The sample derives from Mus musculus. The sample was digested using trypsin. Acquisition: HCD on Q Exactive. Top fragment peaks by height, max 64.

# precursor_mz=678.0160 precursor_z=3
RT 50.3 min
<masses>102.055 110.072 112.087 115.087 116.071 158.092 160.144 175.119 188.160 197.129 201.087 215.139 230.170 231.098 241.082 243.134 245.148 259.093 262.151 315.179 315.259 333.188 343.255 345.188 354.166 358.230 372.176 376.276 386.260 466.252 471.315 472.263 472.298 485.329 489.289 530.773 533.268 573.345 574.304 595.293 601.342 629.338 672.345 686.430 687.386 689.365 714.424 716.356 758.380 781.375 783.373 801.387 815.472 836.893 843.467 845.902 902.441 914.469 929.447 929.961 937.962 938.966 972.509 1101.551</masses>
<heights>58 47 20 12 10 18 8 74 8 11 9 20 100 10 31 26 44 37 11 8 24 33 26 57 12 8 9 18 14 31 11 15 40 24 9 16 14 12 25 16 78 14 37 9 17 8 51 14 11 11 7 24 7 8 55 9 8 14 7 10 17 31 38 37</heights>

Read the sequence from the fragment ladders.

Precursor m/z 678.0160 at 3+ works out to 2031.026 Da neutral mass.

y series read C-terminus first; origin at water plus a proton (19.018):
y1 175.119: +156.101 = R
y2 262.151: +87.032 = S
y3 333.188: +71.037 = A
y4 489.289: +156.101 = R
y6 689.365: +200.076 = possibly A + E
Last y -> MH+ (whole peptide): 1342.67 = a gap, left open

b ladder as read from the N-terminus, with a proton (1.007) as the base:
b1 343.255: +342.248 = L/I with the terminal +229.16
b2 472.298: +129.043 = E
b3 601.342: +129.044 = E
b4 714.424: +113.082 = L/I
b5 843.467: +129.043 = E
b6 972.509: +129.042 = E
b7 1101.551: +129.042 = E

Across the two ladders, b 1101.551 to the complement of y 689.365: 242.12 = possibly E + L/I

Putting the steps together: [+229.1629]-LEELEEE{242.12}{200.076}RASR. This is not a full sequence. Any L could be I.

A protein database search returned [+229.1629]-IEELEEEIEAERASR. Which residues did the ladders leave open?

IE weighs 242.127, for the gap of 242.12.
AE weighs 200.080, for the gap of 200.076.
Peptide mass: 2031.032 Da (calculated).

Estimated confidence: 0.99
Fragment annotation: immonium E (102.055) | immonium R-NH3 (112.087) | y1-NH3 (158.092) | y1 (175.119) | int EA (201.087) | int EL-CO (215.139) | cleaved tag (230.170) | int EE-CO (231.098) | int EE-H2O (241.082) | int EL (243.134) | y4++ (245.148) | int EE (259.093) | y2 (262.151) | y3-H2O (315.179) | a1 (315.259) | y3 (333.188) | b1 (343.255) | y6++ (345.188) | int EEL-H2O (354.166) | int EEL (372.176) | y8++ (466.252) | y4-NH3 (472.263) | b2 (472.298) | y4 (489.289) | y9++ (530.773) | a3 (573.345) | y10++ (595.293) | b3 (601.342) | precursor-NH3+++ (672.345) | a4 (686.430) | y6 (689.365) | b4 (714.424) | y12++ (716.356) | y7-NH3 (801.387) | a5 (815.472) | y14-NH3++ (836.893) | b5 (843.467) | y8-NH3 (914.469) | b6 (972.509) | b7 (1101.551)